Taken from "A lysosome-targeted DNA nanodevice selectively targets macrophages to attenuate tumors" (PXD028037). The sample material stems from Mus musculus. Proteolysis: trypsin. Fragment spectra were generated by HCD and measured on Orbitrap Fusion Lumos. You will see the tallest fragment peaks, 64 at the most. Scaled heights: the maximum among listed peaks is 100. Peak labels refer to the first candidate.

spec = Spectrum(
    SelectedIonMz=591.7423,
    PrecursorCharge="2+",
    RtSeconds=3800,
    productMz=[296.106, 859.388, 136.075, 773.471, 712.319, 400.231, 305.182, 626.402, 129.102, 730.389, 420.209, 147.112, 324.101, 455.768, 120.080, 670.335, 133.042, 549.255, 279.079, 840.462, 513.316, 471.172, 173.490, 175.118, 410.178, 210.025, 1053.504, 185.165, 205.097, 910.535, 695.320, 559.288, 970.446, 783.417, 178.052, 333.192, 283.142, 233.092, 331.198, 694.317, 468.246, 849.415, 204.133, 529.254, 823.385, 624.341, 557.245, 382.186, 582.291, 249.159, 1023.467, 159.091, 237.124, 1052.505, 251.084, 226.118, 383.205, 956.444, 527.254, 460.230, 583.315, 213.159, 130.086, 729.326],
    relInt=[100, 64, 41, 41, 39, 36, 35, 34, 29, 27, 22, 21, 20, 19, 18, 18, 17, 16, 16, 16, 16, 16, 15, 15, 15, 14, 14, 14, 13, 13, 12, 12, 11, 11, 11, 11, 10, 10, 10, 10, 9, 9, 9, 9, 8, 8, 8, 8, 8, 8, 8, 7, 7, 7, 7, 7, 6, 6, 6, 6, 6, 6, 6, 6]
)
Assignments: {"147.112": "y1", "204.133": "y2", "305.182": "y3", "420.209": "y4", "549.255": "y5", "712.319": "y6", "859.388": "y7", "324.101": "b2", "471.172": "b3", "129.102": "y1-18", "130.086": "y1-17", "694.317": "y6-18", "133.042": "a1", "296.106": "a2", "120.080": "immonium F", "136.075": "immonium Y"}
Proposed sequence: C(+57.02)YFYEDTGK
ID confidence: 99%
Not ruled out: n/a
Monoisotopic mass: 1181.4699 Da
Matched intensity: 44%
Bond coverage: 7 of 8
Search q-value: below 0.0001
Source protein: Neutrophil cytosol factor 4 (Ncf4, P97369)
Stretches of unproven order: C1-Y2